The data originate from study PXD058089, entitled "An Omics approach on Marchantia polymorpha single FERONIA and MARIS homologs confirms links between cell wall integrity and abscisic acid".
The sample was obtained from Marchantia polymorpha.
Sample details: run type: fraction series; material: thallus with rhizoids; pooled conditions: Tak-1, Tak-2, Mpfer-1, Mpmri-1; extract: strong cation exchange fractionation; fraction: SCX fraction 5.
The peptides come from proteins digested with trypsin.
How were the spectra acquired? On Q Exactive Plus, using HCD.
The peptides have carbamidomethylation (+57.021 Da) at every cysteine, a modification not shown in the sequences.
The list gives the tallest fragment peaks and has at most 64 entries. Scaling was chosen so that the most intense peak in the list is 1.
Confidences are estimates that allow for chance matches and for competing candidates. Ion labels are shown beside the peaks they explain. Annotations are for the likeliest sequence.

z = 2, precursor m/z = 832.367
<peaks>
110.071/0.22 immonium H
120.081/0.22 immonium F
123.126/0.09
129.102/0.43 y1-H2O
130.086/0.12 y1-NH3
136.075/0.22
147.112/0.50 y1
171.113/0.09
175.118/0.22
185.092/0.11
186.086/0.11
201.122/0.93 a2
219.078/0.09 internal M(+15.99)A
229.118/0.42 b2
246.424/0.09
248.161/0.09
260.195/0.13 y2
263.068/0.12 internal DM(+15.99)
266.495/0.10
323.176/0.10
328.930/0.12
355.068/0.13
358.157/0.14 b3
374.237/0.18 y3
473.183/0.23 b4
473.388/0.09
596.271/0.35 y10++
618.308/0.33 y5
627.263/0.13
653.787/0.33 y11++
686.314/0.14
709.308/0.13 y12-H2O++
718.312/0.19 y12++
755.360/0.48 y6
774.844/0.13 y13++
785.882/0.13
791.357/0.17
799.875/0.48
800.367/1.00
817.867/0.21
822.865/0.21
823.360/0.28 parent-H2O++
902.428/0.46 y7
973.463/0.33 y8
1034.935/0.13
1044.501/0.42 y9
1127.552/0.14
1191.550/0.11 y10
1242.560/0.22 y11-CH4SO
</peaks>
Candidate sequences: {"DLEDM(+15.99)AAFHEDNLK": "99%"}
PTMs: oxidation on M5; Share of listed intensity explained: 64%; Cleavages seen: 12 of 13